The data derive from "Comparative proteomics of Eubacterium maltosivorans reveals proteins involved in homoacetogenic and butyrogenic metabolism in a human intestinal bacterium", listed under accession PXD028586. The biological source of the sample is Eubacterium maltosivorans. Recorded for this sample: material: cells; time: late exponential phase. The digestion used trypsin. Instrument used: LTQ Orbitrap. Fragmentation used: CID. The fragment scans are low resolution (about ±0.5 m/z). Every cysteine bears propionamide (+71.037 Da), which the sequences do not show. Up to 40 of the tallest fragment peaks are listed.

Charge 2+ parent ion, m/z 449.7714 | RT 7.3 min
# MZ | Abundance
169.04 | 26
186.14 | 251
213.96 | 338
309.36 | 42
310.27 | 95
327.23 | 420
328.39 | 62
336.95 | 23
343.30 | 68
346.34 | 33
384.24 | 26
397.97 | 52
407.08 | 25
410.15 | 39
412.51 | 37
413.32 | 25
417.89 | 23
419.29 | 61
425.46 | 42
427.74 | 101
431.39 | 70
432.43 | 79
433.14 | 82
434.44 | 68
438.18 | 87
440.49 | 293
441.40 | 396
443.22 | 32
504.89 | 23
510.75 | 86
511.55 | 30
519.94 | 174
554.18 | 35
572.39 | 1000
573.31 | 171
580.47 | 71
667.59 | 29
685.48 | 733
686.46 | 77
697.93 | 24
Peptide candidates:
- NVIPEKAK | 90%
Molecular formula: C40H71N11O12; Calculated mass: 897.5284 Da; Precursor error: -0.1 ppm; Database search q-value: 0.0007; Species: Eubacterium maltosivorans
Annotated peaks: 572.39 -> y5, 685.48 -> y6, 327.23 -> b3, 213.96 -> b2, 186.14 -> a2, 573.31 -> y5 iso1, 310.27 -> b3-NH3, 686.46 -> y6 iso1, 309.36 -> b3-H2O, 346.34 -> y3, 667.59 -> y6-H2O